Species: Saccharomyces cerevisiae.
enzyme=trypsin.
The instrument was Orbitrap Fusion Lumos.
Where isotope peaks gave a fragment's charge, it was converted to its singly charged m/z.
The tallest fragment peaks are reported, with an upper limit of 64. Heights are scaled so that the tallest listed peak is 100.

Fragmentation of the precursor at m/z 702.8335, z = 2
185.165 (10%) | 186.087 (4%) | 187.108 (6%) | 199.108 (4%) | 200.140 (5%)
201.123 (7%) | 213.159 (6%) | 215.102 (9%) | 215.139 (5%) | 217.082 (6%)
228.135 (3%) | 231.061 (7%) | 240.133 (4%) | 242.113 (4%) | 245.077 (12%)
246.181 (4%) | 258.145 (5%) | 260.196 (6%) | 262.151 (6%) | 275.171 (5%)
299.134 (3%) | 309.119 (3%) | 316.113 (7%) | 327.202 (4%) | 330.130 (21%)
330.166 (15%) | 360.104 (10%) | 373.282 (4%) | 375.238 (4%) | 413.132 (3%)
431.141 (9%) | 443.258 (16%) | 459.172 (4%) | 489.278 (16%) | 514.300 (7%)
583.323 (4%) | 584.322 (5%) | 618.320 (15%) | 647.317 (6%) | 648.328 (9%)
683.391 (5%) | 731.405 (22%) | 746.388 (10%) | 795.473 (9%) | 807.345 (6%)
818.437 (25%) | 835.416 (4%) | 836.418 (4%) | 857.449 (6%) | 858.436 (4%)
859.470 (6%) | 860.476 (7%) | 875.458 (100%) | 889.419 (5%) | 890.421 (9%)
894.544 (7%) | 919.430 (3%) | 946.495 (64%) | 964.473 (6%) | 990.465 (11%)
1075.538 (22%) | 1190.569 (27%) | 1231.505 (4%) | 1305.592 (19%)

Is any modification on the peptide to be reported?
None to report.

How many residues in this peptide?
13 residues long.

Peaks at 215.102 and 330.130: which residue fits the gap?
Observed difference: 115.028. Matching residue: aspartate (D). Residue mass: 115.027.

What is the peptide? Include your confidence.
VDDEAGSLENLSR, secure

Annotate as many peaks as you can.
187.108 a2+, 200.140 internal NL-CO, 201.123 internal SL, 215.102 b2+, 217.082 internal DE-CO, 228.135 internal NL, 231.061 internal DD, 240.133 internal GSL-H2O, 245.077 internal DE, 258.145 internal GSL, 262.151 y2+, 316.113 internal DEA, 330.130 b3+, 330.166 internal SLE, 360.104 internal DDE, 375.238 y3+, 431.141 internal DDEA, 459.172 b4+, 489.278 y4+, 618.320 y5+, 731.405 y6+, 818.437 y7+, 857.449 y8-H2O+, 858.436 y8-NH3+, 875.458 y8+, 946.495 y9+, 1075.538 y10+, 1190.569 y11+, 1305.592 y12+

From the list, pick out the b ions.
b2, b3 and b4.